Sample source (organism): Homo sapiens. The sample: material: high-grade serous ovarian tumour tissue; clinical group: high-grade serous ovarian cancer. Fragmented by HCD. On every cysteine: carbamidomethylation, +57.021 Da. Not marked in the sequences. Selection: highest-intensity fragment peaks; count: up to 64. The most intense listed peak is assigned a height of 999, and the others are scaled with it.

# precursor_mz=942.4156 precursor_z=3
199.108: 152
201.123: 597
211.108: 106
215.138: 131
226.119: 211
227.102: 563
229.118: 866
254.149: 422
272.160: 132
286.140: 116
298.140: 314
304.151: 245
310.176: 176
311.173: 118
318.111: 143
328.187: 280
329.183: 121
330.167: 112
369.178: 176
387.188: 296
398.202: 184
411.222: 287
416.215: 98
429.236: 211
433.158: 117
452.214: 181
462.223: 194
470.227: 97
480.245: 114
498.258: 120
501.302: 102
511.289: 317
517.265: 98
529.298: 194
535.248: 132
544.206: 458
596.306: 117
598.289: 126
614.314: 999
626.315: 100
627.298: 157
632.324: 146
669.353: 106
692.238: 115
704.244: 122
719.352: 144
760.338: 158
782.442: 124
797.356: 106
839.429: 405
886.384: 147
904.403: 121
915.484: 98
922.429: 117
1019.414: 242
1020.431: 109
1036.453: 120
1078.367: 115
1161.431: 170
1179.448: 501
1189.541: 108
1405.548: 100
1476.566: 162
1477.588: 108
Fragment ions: 304.151 (y3), 462.223 (y5), 632.324 (y7), 719.352 (y8), 229.118 (b2), 328.187 (b3), 429.236 (b4), 760.338 (b7), 904.403 (b9), 1019.414 (b10), 1179.448 (b11), 1405.548 (b13), 1476.566 (b14), 286.140 (y3-H2O), 387.188 (y4-H2O), 614.314 (y7-H2O), 915.484 (y10-H2O), 211.108 (b2-H2O), 310.176 (b3-H2O), 411.222 (b4-H2O), 498.258 (b5-H2O), 627.298 (b6-H2O), 886.384 (b9-H2O), 1161.431 (b11-H2O), 201.123 (a2), 199.108 (internal PE-CO), 215.138 (internal TL), 227.102 (internal PE), 254.149 (internal LGT-H2O), 272.160 (internal LGT), 298.140 (internal PEA), 318.111 (internal AMD), 329.183 (internal GIGT), 330.167 (internal TLD), 433.158 (internal TSED), 544.206 (internal PEAMD)
Ranking:
1) EVVTSEDGSDCPEAMDLGTLSGIGTLDG (confidence 90%)
Formula: C114H185N29O50S2; Theoretical neutral mass: 2824.2267 Da; Matched intensity: 70%; Protein: Fibrinogen alpha chain (FGA, P02671); Protein's organism: Homo sapiens; Order not fixed by the main ion series: E1-V2, S5-D7, G8-S9, P12-E13, M15-L20, G22-I23, G24-T25, L26-G28